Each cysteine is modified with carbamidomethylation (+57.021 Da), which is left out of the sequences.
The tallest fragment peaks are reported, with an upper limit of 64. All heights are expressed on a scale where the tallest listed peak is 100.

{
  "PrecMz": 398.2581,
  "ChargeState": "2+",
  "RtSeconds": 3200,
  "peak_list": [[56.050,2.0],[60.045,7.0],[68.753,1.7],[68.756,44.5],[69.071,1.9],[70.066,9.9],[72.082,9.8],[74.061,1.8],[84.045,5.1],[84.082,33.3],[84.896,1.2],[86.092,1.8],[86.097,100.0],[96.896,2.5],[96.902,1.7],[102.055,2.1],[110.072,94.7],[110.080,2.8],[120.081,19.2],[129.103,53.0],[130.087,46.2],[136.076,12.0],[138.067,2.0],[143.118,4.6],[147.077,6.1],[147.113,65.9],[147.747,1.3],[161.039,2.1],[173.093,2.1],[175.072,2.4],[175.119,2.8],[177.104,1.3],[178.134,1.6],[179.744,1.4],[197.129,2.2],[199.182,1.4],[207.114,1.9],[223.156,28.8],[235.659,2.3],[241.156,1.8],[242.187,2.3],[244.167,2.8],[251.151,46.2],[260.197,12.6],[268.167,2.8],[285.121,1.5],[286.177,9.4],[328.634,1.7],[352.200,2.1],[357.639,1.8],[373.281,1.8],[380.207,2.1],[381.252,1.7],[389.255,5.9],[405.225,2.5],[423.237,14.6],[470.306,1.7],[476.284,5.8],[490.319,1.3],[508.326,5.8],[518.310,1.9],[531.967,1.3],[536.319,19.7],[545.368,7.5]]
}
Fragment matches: y1 +K = 147.113; y2 +I = 260.197; y3 +L = 373.281; y5 +TA = 545.368; b2 +HL = 251.151; b3 +T = 352.200; b4 +A = 423.237; b5 +L = 536.319; y1-H2O = 129.103; y1-NH3 = 130.087; y2-H2O = 242.187; b4-H2O = 405.225; b5-H2O = 518.310; a2 = 223.156; a5 = 508.326; parent-H2O^2 = 389.255; TA internal = 173.093; LTA-H2O internal = 268.167; LTA internal = 286.177; immonium T = 74.061; immonium K-NH3 = 84.082; immonium L/I = 86.097; immonium H = 110.072
Match: HLTALIK
Probability correct: 98%
Next best: none in contention
Modifications: none
Elemental formula: C37H66N10O9
Calculated monoisotopic mass: 794.5014 Da
Explained intensity: 75%
Bonds covered: 5 of 6
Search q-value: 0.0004
Source protein: ATP-binding cassette sub-family C member 4 (Abcc4, E9Q236)
Species: Mus musculus
Residues the ladder does not order: H1-L2

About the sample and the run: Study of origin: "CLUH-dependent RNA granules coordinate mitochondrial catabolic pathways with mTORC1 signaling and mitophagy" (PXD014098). Sample species: Mus musculus. Sample details: material: primary hepatocytes; genotype: liver-specific Cluh knockout. Digest: trypsin. Note that the data were acquired on Q Exactive with HCD fragmentation.